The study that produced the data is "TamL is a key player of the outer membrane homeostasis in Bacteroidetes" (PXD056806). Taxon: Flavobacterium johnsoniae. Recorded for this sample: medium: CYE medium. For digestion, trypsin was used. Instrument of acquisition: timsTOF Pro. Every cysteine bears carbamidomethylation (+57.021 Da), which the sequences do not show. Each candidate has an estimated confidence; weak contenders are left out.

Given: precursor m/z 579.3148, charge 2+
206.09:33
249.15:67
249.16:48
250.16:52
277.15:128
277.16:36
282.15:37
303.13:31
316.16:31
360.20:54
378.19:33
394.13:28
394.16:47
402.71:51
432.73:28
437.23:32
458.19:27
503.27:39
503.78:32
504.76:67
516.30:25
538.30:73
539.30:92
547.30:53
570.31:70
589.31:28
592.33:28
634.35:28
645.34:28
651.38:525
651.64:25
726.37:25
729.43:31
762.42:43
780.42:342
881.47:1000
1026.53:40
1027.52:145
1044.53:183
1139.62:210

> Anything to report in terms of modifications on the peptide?
No modification to report.

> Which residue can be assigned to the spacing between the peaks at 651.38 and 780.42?
The difference is 129.04, which corresponds to glutamate (E), residue mass 129.04.

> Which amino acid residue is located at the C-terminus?
The residue is arginine (R).

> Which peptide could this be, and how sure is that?
LYTEISLYR, probability 99%

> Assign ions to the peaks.
y4	538.30
y5	651.38
y6	780.42
y7	881.47
y8	1044.53
b2	277.15
y5-NH3	634.35
y6-H2O	762.42
y8-H2O	1026.53
b3-H2O	360.20
a2	249.16
prec-H2O 2+	570.31

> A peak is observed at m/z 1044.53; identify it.
The peak at m/z 1044.53 belongs to y8, i.e. the last 8 residues (YTEISLYR), charge 1+.

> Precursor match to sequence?
We calculate m/z 579.3137, so the error is +1.9 ppm.

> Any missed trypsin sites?
Missed cleavages: none.